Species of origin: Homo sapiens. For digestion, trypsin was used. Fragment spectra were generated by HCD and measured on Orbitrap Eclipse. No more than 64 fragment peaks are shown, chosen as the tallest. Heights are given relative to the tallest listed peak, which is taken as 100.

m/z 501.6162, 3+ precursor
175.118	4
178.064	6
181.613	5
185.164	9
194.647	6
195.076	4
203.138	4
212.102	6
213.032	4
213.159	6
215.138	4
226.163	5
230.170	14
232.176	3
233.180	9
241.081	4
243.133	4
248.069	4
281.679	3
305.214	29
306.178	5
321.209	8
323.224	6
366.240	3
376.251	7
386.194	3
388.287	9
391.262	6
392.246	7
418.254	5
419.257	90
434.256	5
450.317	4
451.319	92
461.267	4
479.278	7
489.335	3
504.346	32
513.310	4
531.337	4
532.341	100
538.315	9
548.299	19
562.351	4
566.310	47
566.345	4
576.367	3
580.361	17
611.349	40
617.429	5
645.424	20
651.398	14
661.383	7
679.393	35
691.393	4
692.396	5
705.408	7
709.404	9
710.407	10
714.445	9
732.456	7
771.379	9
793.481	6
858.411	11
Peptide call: [TMTpro]-NLLSC[Carbamidomethyl]C[Carbamidomethyl]K[TMTpro] (prob. 90%); or [TMTpro]-NILSC[Carbamidomethyl]C[Carbamidomethyl]K[TMTpro] (prob. 10%)
I/L variants: identical fragment masses.
Modified residues: a TMTpro tag on the N-terminus, carbamidomethylation on C5, carbamidomethylation on C6 and a TMTpro tag on K7 | Elemental formula: C51[13C]14H113N13[15N]4O18S2 | Calculated monoisotopic mass: 1501.8242 Da | Matched intensity: 55% | Bonds covered: 6 of 6 | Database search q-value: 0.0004 | Precursor neutral mass: 1501.827 Da
Peak assignments under the best match:
175.118	4 (?)
178.064	6 (?)
181.613	5 (?)
185.164	9 (?)
194.647	6 (?)
195.076	4 (?)
203.138	4 (?)
212.102	6 (?)
213.032	4 (?)
213.159	6 (?)
215.138	4 (?)
226.163	5 (y1 2+)
230.170	14 (?)
232.176	3 (?)
233.180	9 (?)
241.081	4 (?)
243.133	4 (?)
248.069	4 (internal SC[Carbamidomethyl])
281.679	3 (?)
305.214	29 (whole tag)
306.178	5 (y2 2+)
321.209	8 (?)
323.224	6 (?)
366.240	3 (?)
376.251	7 (?)
386.194	3 (y3 2+)
388.287	9 (?)
391.262	6 (a1)
392.246	7 (?)
418.254	5 (?)
419.257	90 (b1)
434.256	5 (?)
450.317	4 (?)
451.319	92 (y1)
461.267	4 (?)
479.278	7 (?)
489.335	3 (?)
504.346	32 (a2)
513.310	4 (?)
531.337	4 (?)
532.341	100 (b2)
538.315	9 (?)
548.299	19 (?)
562.351	4 (?)
566.310	47 (?)
566.345	4 (?)
576.367	3 (?)
580.361	17 (?)
611.349	40 (y2)
617.429	5 (a3)
645.424	20 (b3)
651.398	14 (?)
661.383	7 (?)
679.393	35 (?)
691.393	4 (?)
692.396	5 (?)
705.408	7 (?)
709.404	9 (?)
710.407	10 (?)
714.445	9 (b4-H2O)
732.456	7 (b4)
771.379	9 (y3)
793.481	6 (?)
858.411	11 (y4)